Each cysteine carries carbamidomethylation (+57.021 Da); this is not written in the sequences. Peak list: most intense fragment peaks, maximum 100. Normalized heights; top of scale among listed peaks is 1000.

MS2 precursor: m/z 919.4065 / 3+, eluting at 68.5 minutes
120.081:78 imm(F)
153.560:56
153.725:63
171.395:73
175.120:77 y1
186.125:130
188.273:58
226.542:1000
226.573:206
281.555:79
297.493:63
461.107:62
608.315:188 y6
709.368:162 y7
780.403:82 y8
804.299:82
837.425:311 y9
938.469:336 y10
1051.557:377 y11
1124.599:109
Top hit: FSQSTFSCCNGDNTVLTGATGGTAFR - fairly high, 90%
PTMs: only the fixed ones
Elemental formula: C114H174N34O42S2
Monoisotopic mass: 2755.1966 Da
Error: +0.4 ppm
Intensity explained: 45%
Bond coverage: 7 of 25
From protein: Uncharacterized protein (FOMPIDRAFT_1023367, S8EDJ6)
Position in protein: 76-101
Measured neutral mass: 2755.198 Da
Order taken from the database: F1-V15, G21-F25

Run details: Biological source: Fomitopsis pinicola. The digestion used trypsin. The spectra were recorded on Orbitrap Exploris 480.